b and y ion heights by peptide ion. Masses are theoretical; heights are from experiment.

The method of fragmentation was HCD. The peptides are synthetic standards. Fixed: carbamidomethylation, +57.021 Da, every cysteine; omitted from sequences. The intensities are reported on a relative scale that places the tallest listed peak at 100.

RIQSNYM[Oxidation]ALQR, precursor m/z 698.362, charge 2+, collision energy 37
- 175.119, 100 [y1]
- 270.192, 7 [b2]
- 300.167, 2 [b5++]
- 303.178, 10 [y2]
- 381.698, 7 [b6++]
- 398.251, 10 [b3]
- 416.262, 9 [y3]
- 455.216, 6 [b7++]
- 485.283, 23 [b4]
- 487.299, 19 [y4]
- 490.735, 1 [b8++]
- 599.326, 29 [b5]
- 634.334, 3 [y5]
- 762.389, 29 [b6]
- 797.397, 1 [y6]
- 909.425, 4 [b7]
- 911.440, 1 [y7]
- 980.462, 9 [b8]
- 998.472, 2 [y8]
- 1093.546, 4 [b9]
- 1126.531, 2 [y9]
- 1221.604, 1 [b10]
- 1239.615, 2 [y10]

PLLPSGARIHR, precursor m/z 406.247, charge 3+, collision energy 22
- 175.119, 7 [y1]
- 211.144, 34 [b2]
- 324.228, 10 [b3]
- 398.730, 2 [y7++]
- 447.257, 96 [y8++]
- 503.799, 100 [y9++]
- 521.811, 2 [b10++]
- 560.341, 51 [y10++]

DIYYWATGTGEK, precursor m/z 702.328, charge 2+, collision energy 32
- 147.113, 48 [y1]
- 229.118, 73 [b2]
- 333.177, 12 [y3]
- 392.182, 50 [b3]
- 434.225, 18 [y4]
- 491.246, 33 [y5]
- 555.245, 8 [b4]
- 592.294, 47 [y6]
- 663.331, 78 [y7]
- 849.410, 100 [y8]
- 1012.473, 49 [y9]
- 1175.537, 28 [y10]

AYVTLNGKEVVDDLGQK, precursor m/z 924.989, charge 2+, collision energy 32
- 147.113, 17 [y1]
- 235.108, 100 [b2]
- 275.171, 9 [y2]
- 332.193, 41 [y3]
- 334.176, 31 [b3]
- 435.224, 38 [b4]
- 445.277, 54 [y4]
- 548.308, 6 [b5]
- 560.304, 32 [y5]
- 651.338, 10 [y12++]
- 662.351, 4 [b6]
- 675.331, 29 [y6]
- 707.880, 7 [y13++]
- 719.372, 2 [b7]
- 758.404, 21 [y14++]
- 759.396, 8 [b14++]
- 774.399, 29 [y7]
- 807.938, 12 [y15++]
- 873.468, 23 [y8]
- 889.470, 4 [y16++]
- 976.510, 12 [b9]
- 1002.510, 32 [y9]
- 1075.578, 9 [b10]
- 1130.605, 9 [y10]
- 1174.647, 4 [b11]
- 1187.627, 33 [y11]
- 1289.674, 4 [b12]
- 1301.670, 36 [y12]
- 1404.701, 7 [b13]
- 1414.754, 14 [y13]
- 1515.801, 18 [y14]
- 1517.785, 7 [b14]
- 1574.806, 2 [b15]
- 1614.870, 2 [y15]

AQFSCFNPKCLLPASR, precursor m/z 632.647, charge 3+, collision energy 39
- 175.119, 68 [y1]
- 200.103, 57 [b2]
- 215.624, 4 [y4++]
- 262.151, 9 [y2]
- 333.188, 12 [y3]
- 430.241, 100 [y4]
- 472.771, 12 [y8++]
- 521.297, 15 [y9++]
- 543.325, 32 [y5]
- 578.319, 6 [y10++]
- 656.409, 31 [y6]
- 731.868, 6 [y12++]
- 775.384, 9 [y13++]
- 816.440, 68 [y7]
- 848.919, 5 [y14++]
- 944.535, 21 [y8]
- 1041.587, 95 [y9]
- 1155.630, 21 [y10]
- 1302.699, 9 [y11]

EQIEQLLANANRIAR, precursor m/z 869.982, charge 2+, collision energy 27
- 175.119, 72 [y1]
- 246.156, 10 [y2]
- 258.108, 46 [b2]
- 359.240, 16 [y3]
- 371.193, 21 [b3]
- 500.235, 10 [b4]
- 556.338, 10 [y10++]
- 620.368, 97 [y11++]
- 628.294, 9 [b5]
- 684.889, 11 [y12++]
- 747.407, 5 [b13++]
- 805.460, 100 [y14++]
- 814.464, 8 [y7]
- 854.462, 10 [b7]
- 885.501, 11 [y8]
- 925.499, 12 [b8]
- 998.585, 14 [y9]
- 1110.579, 5 [b10]
- 1111.669, 6 [y10]
- 1380.723, 8 [b12]
- 1564.844, 30 [b14]

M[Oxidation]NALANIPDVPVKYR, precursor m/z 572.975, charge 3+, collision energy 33
- 175.119, 5 [y1]
- 262.086, 37 [b2]
- 283.176, 1 [y4++]
- 331.703, 32 [y5++]
- 333.123, 42 [b3]
- 338.182, 5 [y2]
- 381.237, 22 [y6++]
- 438.751, 1 [y7++]
- 446.207, 10 [b4]
- 466.277, 11 [y3]
- 487.277, 59 [y8++]
- 517.244, 7 [b5]
- 543.819, 6 [y9++]
- 565.346, 9 [y4]
- 600.840, 2 [y10++]
- 631.287, 12 [b6]
- 636.359, 11 [y11++]
- 662.398, 82 [y5]
- 692.901, 3 [y12++]
- 744.371, 10 [b7]
- 761.467, 33 [y6]
- 785.441, 1 [y14++]
- 876.494, 15 [y7]
- 973.547, 100 [y8]
- 1086.631, 3 [y9]
- 1200.674, 3 [y10]
- 1271.711, 1 [y11]

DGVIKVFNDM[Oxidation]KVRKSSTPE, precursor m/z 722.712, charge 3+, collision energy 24
- 148.060, 5 [y1]
- 173.056, 2 [b2]
- 245.113, 100 [y2]
- 272.124, 47 [b3]
- 346.161, 5 [y3]
- 385.208, 15 [b4]
- 513.303, 2 [b5]
- 589.814, 32 [y10++]
- 612.372, 11 [b6]
- 647.327, 2 [y11++]
- 681.858, 3 [b12++]
- 704.348, 8 [y12++]
- 759.909, 3 [b13++]
- 777.883, 28 [y13++]
- 804.421, 2 [y7]
- 823.956, 3 [b14++]
- 827.417, 40 [y14++]
- 867.472, 2 [b15++]
- 891.464, 39 [y15++]
- 910.988, 5 [b16++]
- 948.006, 21 [y16++]
- 961.512, 44 [b17++]
- 988.510, 9 [b9]
- 1010.038, 2 [b18++]